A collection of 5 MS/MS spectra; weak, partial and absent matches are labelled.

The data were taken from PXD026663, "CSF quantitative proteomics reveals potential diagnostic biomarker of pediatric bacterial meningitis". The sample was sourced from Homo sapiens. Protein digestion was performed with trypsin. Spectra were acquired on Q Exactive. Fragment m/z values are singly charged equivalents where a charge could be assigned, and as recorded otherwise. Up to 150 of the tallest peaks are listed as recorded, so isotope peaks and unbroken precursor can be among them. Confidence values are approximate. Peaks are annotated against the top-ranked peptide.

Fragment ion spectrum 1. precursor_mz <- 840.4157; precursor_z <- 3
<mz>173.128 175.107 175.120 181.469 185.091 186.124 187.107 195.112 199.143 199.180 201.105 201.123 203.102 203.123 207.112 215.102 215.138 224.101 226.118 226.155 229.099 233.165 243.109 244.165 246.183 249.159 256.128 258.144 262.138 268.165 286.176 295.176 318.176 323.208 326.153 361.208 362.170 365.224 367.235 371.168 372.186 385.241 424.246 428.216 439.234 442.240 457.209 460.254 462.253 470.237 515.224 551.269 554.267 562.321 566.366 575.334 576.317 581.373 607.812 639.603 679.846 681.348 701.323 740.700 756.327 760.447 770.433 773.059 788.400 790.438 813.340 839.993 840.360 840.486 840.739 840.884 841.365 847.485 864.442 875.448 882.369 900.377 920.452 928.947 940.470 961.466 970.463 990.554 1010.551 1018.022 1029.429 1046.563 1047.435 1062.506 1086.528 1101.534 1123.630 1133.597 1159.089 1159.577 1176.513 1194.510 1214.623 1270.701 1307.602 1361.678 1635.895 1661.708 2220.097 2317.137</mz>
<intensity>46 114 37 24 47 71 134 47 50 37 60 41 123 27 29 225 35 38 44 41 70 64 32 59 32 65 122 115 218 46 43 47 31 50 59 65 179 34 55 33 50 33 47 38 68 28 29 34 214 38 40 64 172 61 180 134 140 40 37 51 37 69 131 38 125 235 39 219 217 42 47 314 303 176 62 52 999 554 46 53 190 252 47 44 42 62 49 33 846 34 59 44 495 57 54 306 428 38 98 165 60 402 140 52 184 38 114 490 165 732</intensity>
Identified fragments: {"262.138": "y2", "361.208": "y3", "462.253": "y4", "575.334": "y5", "760.447": "y6", "847.485": "y7", "424.246": "y7++", "1010.551": "y8", "1123.630": "y9", "562.321": "y9++", "1270.701": "y10", "2220.097": "y19", "740.700": "y19+++", "2317.137": "y20", "203.102": "b2", "1101.534": "y19-H2O++", "185.091": "b2-H2O", "175.107": "a2", "326.153": "internal-PPM", "439.234": "internal-PPML", "457.209": "internal-PMLD", "554.267": "internal-PPMLD"}
ID: TTPPMLDSDGSFFLYSK(+57.02)LTVDK
Match confidence: highly likely, 90%
Close rivals: -
Theoretical neutral mass: 2518.2301 Da
Intensity explained: 34%
Stretches of unproven order: P4-F12, D21-K22

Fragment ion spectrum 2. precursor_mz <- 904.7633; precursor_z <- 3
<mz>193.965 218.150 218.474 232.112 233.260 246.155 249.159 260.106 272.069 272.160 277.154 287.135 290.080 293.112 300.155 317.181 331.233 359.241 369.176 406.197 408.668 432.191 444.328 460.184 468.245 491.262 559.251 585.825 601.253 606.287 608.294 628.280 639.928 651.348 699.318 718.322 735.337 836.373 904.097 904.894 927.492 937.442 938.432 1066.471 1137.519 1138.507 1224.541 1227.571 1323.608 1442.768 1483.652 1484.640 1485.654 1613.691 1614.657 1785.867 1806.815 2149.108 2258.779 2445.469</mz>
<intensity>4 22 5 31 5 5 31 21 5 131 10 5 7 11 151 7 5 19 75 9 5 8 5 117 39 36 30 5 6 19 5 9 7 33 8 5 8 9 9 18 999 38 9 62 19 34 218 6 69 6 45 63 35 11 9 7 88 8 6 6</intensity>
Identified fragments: {"218.150": "y2", "331.233": "y3", "491.262": "y4", "606.287": "y5", "735.337": "y6", "836.373": "y7", "937.442": "y8", "1066.471": "y9", "1137.519": "y10", "1224.541": "y11", "1323.608": "y12", "1483.652": "y13", "718.322": "y6-NH3", "460.184": "internal-DC(+57.02)IA"}
ID: EWSVNSVGKIEC(+57.02)VSAETTEDC(+57.02)IAK
Match confidence: highly likely, 90%
Close rivals: -
Theoretical neutral mass: 2711.2418 Da
Intensity explained: 25%
Protein match: Serotransferrin (TF, P02787)
Organism: Homo sapiens
Cleavage: one end was not made by the enzyme
Stretches of unproven order: E1-E11, A23-K24

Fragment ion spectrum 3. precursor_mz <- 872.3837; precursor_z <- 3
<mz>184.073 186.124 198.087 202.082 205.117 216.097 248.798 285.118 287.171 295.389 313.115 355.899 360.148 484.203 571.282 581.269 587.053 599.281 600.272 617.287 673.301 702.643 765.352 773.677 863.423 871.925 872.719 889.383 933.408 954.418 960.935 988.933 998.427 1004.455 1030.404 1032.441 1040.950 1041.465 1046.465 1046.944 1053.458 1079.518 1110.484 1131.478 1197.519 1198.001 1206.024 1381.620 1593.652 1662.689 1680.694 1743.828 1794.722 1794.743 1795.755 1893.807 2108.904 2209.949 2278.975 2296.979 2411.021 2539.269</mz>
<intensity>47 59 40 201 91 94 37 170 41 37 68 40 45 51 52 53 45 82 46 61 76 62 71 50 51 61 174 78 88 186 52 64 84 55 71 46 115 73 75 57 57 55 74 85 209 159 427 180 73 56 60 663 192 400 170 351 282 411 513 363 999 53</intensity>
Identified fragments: {"205.117": "y2", "360.148": "b4", "617.287": "b7", "1381.620": "b14", "1040.950": "b20++", "2209.949": "b21", "2296.979": "b22", "2411.021": "b23", "1206.024": "b23++", "285.118": "b3-H2O", "599.281": "b7-H2O", "600.272": "b7-NH3", "1032.441": "b20-NH3++", "2278.975": "b22-H2O", "1197.519": "b23-NH3++", "184.073": "internal-SN-H2O", "186.124": "internal-KG", "198.087": "internal-SQ-H2O", "202.082": "internal-SN", "216.097": "internal-SQ", "484.203": "internal-PQEE"}
ID: SSQGGSLPSEEKGHPQEESEESNVS
Match confidence: highly likely, 90%
Close rivals: -
Theoretical neutral mass: 2614.1267 Da
Intensity explained: 48%
Protein match: Secretogranin-1 (CHGB, P05060)
Organism: Homo sapiens
Cleavage: one end was not made by the enzyme
Stretches of unproven order: S1-G4, G5-L7, P8-H14, P15-E20, V24-S25

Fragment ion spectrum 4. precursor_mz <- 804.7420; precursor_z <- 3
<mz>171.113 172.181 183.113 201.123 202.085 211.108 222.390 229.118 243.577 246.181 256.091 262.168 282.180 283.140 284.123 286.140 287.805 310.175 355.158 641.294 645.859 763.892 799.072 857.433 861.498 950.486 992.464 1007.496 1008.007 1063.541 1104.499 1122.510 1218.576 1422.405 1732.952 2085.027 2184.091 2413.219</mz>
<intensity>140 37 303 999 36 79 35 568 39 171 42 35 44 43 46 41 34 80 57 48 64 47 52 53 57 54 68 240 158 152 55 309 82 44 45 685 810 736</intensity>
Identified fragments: {"246.181": "y2", "1063.541": "y10", "645.859": "y12++", "763.892": "y14++", "1007.496": "y18++", "2085.027": "y19", "2184.091": "y20", "229.118": "b2", "1122.510": "b10", "211.108": "b2-H2O", "310.175": "b3-H2O", "1104.499": "b10-H2O", "201.123": "a2", "799.072": "parent-NH3+++", "171.113": "internal-VA", "286.140": "internal-VAD", "1008.007": "y18++ isotope"}
ID: EVVADSVWVDVKDSC(+57.02)VGSLVVK with a sodium ion in place of a proton (+21.982 Da); the site is not settled
Match confidence: about even, 40%
Close rivals: other [about even, 60%]

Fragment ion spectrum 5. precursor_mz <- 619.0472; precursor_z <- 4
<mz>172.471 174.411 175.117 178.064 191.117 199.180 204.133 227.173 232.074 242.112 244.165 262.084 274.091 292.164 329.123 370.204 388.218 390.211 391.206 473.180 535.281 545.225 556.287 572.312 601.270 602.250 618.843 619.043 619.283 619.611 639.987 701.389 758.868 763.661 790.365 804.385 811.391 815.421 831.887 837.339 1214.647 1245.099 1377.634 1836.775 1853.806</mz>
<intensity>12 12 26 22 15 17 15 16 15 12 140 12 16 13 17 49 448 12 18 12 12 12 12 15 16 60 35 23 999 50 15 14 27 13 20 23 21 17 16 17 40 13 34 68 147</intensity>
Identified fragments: {"244.165": "y2", "701.389": "y6", "572.312": "y10++", "1214.647": "y11", "831.887": "y14++", "292.164": "b2", "811.391": "b7", "619.043": "parent++++"}
ID: YKAAFTEC(+57.02)C(+57.02)QAADK(+57.02)AAC(+57.02)LLPK
Match confidence: less likely, 30%
Close rivals: YKAAFTEC(+57.02)C(+57.02)QAAD(+57.02)KAAC(+57.02)LLPK [less likely, 10%]; other [about even, 60%]
The fragments leave the site open.